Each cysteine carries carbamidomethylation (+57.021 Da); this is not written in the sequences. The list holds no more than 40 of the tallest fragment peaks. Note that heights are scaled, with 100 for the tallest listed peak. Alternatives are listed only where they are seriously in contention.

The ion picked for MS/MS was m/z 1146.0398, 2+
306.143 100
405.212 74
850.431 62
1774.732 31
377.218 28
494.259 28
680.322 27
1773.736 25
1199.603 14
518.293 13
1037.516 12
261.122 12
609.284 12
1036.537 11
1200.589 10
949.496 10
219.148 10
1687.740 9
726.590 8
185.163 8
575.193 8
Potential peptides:
* SAFVISDDQEYSVGLADAFEK [0.99]
Modifications: none
Elemental formula: C102H151N23O37
Calculated mass: 2290.0641 Da
Matched intensity: 74%
Backbone bonds with an ion: 10 of 20
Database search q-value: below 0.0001
Source protein: Branched-chain amino acid ABC transporter periplasmic protein (RAM_31480, A0A9R0UBG1)
Protein's organism: Amycolatopsis mediterranei
Explained peaks:
b3: 306.143
a4: 377.218
b4: 405.212
y4: 494.259
b5: 518.293
y5: 609.284
y6: 680.322
y8: 850.431
y9: 949.496
y10: 1036.537
y11: 1199.603

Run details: Origin (species): Amycolatopsis mediterranei S699. Proteome profiling compares wild type Amycolatopsis mediterranei S699 with the mutant DCO#34, which produces 24-desmethylrifamycin B, at 42 h and 96 h of growth to study how rifamycin and its analog are made. A strain that does not produce the analog serves as negative control. Recorded for this sample: material: cells. For digestion, trypsin was used. The instrument in this experiment was Q Exactive.